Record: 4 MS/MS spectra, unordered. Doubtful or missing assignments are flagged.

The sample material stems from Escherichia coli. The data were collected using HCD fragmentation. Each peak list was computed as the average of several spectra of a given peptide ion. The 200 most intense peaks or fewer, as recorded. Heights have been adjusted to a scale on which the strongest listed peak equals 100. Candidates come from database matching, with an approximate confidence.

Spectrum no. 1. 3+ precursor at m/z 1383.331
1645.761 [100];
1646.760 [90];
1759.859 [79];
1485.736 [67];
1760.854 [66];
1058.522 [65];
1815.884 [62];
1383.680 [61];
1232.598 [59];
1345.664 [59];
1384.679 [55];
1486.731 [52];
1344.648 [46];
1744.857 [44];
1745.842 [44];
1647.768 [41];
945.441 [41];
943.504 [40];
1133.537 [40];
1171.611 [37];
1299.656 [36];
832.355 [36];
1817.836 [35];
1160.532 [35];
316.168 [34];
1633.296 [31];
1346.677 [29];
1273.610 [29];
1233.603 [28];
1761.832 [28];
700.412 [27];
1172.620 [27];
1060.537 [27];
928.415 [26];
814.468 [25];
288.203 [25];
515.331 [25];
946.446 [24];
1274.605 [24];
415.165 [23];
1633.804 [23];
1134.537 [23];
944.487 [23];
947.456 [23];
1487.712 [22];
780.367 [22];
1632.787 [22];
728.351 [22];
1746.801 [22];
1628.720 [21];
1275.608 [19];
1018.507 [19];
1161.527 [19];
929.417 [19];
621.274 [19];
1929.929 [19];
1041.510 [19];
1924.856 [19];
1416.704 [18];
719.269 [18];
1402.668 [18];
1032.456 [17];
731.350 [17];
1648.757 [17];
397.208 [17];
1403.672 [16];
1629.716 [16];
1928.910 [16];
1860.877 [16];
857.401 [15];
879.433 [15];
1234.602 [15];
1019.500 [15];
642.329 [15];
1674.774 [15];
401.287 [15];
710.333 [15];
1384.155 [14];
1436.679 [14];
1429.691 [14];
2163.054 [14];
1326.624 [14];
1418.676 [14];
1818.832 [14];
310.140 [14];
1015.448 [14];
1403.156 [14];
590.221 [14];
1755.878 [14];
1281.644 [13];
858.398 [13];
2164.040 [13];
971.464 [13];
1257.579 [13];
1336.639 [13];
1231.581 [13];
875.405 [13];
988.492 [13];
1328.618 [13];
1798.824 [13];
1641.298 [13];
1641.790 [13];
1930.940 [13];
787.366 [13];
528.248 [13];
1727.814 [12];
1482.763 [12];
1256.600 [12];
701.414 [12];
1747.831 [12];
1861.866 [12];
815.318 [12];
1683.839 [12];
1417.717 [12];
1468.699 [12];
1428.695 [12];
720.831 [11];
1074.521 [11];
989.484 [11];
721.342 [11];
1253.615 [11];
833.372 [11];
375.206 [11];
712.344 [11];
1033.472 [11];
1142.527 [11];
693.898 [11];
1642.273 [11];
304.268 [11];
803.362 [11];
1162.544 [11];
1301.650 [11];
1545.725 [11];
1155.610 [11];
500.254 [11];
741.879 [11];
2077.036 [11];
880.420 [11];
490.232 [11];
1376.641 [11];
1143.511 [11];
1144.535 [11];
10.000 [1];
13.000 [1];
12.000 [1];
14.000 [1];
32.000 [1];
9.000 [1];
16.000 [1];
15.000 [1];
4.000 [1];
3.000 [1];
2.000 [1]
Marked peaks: 288.203: y2 +IR, 401.287: y3 +L, 515.331: y4 +N, 700.412: y6 +GQ, 814.468: y7 +N, 943.504: y8 +E, 1058.522: y9 +D, 1171.611: y10 +L, 1299.656: y11 +Q, 1428.695: y12 +E, 1485.736: y13 +G, 1645.761: y14 +C[+57.0215], 1744.857: y15 +V, 1815.884: y16 +A, 2163.054: y19 +SFI, 1041.510: y9-NH3, 1281.644: y11-H2O, 1468.699: y13-NH3, 1628.720: y14-NH3, 1727.814: y15-NH3, 1798.824: y16-NH3, 1344.648: y24-H2O^2, 815.318: b7-H2O, 928.415: b8-H2O, 1015.448: b9-H2O, 1143.511: b11-H2O, 1256.600: b12-H2O, 1257.579: b12-NH3, 1328.618: b13-NH3, 701.414: y6+i, 929.417: b8-H2O+i, 1172.620: y10+i, 1429.691: y12+i, 1486.731: y13+i, 1487.712: y13+2i, 1629.716: y14-NH3+i, 1646.760: y14+i, 1647.768: y14+2i, 1648.757: y14+3i, 1745.842: y15+i, 2164.040: y19+i
Call: N[+0.9840]EQM[+15.9949]AELLSGALAPETLAESFIAVC[+57.0215]GEQLDENGQNLIR
Chance of being right: 60%
Lower-ranked matches: NEQM[+15.9949]AELLSGALAPETLAESFIAVC[+57.0215]GEQ[+0.9840]LDENGQNLIR - 25%

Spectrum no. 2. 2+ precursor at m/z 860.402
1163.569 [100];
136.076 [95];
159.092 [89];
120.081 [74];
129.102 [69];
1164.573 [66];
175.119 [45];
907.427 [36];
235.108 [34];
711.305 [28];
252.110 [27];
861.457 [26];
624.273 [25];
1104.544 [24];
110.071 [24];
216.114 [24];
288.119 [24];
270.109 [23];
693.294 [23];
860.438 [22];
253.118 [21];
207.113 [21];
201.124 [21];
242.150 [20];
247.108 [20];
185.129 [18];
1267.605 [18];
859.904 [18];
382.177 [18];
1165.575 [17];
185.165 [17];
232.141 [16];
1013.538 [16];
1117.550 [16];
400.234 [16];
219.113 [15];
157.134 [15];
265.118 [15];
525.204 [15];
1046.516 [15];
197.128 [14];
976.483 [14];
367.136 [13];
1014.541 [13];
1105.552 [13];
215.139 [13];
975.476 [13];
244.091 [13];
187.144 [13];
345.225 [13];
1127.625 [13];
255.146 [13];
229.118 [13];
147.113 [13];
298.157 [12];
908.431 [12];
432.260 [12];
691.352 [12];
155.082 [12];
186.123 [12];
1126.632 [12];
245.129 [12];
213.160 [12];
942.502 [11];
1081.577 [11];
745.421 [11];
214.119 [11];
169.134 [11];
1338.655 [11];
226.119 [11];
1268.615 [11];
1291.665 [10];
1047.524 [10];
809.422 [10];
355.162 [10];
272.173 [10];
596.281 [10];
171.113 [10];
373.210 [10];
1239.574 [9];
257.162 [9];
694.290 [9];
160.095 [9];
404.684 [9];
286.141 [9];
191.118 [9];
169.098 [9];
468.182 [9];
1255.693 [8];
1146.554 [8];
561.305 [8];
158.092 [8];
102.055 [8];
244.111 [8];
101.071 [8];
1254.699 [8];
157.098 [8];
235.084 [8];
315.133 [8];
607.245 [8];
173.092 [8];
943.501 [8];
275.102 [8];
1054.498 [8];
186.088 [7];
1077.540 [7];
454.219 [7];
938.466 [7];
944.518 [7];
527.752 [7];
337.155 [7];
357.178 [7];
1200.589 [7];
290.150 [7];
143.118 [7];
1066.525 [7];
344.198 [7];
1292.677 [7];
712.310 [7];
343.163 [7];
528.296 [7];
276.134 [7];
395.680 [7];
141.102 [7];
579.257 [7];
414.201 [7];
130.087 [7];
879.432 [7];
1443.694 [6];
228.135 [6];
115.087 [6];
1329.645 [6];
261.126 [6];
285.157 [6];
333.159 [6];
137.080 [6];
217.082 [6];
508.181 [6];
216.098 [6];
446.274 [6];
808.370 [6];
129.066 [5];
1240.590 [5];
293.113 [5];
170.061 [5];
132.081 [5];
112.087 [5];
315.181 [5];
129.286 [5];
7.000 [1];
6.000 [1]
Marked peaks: 253.118: y2 +YA, 252.110: b2 +NH, 367.136: b3 +D, 468.182: b4 +T, 525.204: b5 +G, 624.273: b6 +V, 711.305: b7 +S, 404.684: b8^2 +P, 907.427: b9 +V, 454.219: b9^2, 1054.498: b10 +F, 527.752: b10^2, 1239.574: b13 +AGG, 1338.655: b14 +V, 235.108: y2-H2O, 235.084: b2-NH3, 508.181: b5-NH3, 607.245: b6-NH3, 693.294: b7-H2O, 395.680: b8-H2O^2, 596.281: a6, 879.432: a9, 186.088: AGG internal, 214.119: GGV internal, 276.134: FAG internal, 285.157: AGGV internal, 286.141: GVE internal, 333.159: FAGG internal, 343.163: GGVE internal, 344.198: PVF internal, 102.055: imm E, 110.071: imm H, 120.081: imm F, 136.076: imm Y, 137.080: imm Y+i, 694.290: b7-H2O+i, 712.310: b7+i, 908.431: b9+i, 1240.590: b13+i
Call: NHDTGVSPVFAGGVEYA
Chance of being right: 99%
Modified residues: none
Molecular formula: C76H110N20O26
Matched intensity: 29%
Backbone bonds with an ion: 12 of 16

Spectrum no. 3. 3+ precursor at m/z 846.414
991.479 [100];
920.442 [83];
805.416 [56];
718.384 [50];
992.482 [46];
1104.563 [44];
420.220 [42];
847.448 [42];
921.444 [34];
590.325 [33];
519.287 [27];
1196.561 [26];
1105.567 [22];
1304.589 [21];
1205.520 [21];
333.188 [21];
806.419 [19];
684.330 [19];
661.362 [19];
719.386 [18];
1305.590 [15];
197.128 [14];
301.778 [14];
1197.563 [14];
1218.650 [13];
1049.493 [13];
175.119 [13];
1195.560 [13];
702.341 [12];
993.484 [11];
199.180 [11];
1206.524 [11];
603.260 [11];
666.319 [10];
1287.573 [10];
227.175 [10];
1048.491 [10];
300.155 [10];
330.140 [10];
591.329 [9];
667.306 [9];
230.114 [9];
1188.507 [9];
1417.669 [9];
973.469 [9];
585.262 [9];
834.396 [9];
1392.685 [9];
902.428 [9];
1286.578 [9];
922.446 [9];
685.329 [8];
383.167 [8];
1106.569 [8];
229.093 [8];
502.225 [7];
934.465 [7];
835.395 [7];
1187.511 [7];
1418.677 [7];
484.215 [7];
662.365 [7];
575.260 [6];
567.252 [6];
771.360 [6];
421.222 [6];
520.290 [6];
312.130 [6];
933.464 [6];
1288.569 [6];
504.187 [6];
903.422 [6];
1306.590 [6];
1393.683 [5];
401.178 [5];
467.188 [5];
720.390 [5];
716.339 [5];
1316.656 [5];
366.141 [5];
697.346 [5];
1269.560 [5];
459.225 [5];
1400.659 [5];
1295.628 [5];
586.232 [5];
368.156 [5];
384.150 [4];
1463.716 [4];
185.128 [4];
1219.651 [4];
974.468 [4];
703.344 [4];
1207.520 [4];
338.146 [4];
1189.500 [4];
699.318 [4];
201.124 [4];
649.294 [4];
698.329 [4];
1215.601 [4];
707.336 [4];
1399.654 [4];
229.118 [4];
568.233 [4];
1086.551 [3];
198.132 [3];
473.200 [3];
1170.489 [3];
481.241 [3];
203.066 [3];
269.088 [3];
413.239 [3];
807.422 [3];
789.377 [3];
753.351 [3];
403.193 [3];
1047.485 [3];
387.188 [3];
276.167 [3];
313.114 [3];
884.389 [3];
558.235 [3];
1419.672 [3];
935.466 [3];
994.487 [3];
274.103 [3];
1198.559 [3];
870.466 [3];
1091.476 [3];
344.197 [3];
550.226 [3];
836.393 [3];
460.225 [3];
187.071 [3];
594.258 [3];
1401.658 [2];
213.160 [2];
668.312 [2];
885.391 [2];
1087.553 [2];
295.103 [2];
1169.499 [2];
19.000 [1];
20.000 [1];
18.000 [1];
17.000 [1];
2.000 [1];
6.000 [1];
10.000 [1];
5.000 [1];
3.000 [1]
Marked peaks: 175.119: y1 +R, 276.167: y2 +T, 333.188: y3 +G, 420.220: y4 +S, 519.287: y5 +V, 590.325: y6 +A, 661.362: y7 +A, 718.384: y8 +G, 805.416: y9 +S, 920.442: y10 +D, 991.479: y11 +A, 1104.563: y12 +L, 229.093: b3 +NGG, 330.140: b4 +T, 401.178: b5 +A, 502.225: b6 +T, 702.341: b8 +TV, 789.377: b9 +S, 403.193: y4-NH3, 902.428: y10-H2O, 973.469: y11-H2O, 1086.551: y12-H2O, 312.130: b4-H2O, 313.114: b4-NH3, 383.167: b5-H2O, 384.150: b5-NH3, 484.215: b6-H2O, 585.262: b7-H2O, 684.330: b8-H2O, 771.360: b9-H2O, 185.128: LA internal, 187.071: AD internal, 199.180: LL-CO internal, 201.124: TV internal, 203.066: DS internal, 213.160: VL internal, 227.175: LL internal, 230.114: GTA internal, 274.103: ADS internal, 300.155: LAD internal, 387.188: LADS internal, 413.239: LLAD internal, 421.222: y4+i, 520.290: y5+i, 591.329: y6+i, 662.365: y7+i, 685.329: b8-H2O+i, 703.344: b8+i, 719.386: y8+i, 720.390: y8+2i, 806.419: y9+i, 807.422: y9+2i, 903.422: y10-H2O+i, 921.444: y10+i, 922.446: y10+2i, 974.468: y11-H2O+i, 992.482: y11+i, 993.484: y11+2i, 994.487: y11+3i, 1087.553: y12-H2O+i, 1105.567: y12+i, 1106.569: y12+2i
Call: NGGTATTVSM[+15.9949]GNGGVLLADSGAAVSGTR
Chance of being right: 99%
Modified residues: oxidation on M10
Molecular formula: C101H173N33O41S
Matched intensity: 62%
Backbone bonds with an ion: 18 of 27

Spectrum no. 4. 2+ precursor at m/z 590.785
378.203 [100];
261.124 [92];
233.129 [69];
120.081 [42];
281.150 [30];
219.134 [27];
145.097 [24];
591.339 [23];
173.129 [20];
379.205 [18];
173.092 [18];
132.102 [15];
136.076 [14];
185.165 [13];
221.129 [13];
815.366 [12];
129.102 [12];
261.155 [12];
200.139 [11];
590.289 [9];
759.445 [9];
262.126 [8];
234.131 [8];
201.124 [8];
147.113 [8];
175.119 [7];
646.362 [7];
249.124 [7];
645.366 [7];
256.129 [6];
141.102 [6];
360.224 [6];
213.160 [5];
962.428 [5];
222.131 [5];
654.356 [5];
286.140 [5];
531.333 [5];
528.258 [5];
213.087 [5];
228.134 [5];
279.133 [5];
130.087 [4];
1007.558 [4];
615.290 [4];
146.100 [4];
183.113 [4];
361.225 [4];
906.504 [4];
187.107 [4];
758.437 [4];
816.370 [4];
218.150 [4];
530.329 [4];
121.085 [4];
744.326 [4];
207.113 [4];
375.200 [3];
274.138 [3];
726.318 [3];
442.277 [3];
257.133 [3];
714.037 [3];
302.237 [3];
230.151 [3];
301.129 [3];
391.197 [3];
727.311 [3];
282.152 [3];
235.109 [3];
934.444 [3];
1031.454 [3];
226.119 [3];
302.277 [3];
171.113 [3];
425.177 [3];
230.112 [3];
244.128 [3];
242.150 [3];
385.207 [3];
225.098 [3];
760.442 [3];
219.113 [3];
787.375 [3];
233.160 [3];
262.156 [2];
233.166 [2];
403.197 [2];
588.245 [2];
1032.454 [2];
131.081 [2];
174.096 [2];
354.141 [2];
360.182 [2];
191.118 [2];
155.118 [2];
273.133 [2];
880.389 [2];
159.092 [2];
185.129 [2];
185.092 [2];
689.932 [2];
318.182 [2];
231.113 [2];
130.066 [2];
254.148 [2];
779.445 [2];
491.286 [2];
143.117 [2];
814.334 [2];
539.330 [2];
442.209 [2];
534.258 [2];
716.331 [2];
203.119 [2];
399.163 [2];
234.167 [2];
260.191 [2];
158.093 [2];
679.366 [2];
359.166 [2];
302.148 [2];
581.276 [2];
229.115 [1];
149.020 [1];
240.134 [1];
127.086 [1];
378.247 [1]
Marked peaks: 132.102: y1 +I, 219.134: y2 +S, 228.134: b2 +NL, 391.197: b3 +Y, 528.258: b4 +H, 615.290: b5 +S, 744.326: b6 +E, 815.366: b7 +A, 962.428: b8 +F, 201.124: y2-H2O, 726.318: b6-H2O, 727.311: b6-NH3, 1031.454: b9-H2O, 200.139: a2, 716.331: a6, 787.375: a7, 934.444: a8, 354.141: HSE internal, 425.177: HSEA internal, 120.081: imm F, 136.076: imm Y, 121.085: imm F+i, 816.370: b7+i, 1032.454: b9-H2O+i
Call: NLYHSEAFSI
Chance of being right: 99%
Modified residues: none
Molecular formula: C54H77N13O17
Matched intensity: 20%
Backbone bonds with an ion: 8 of 9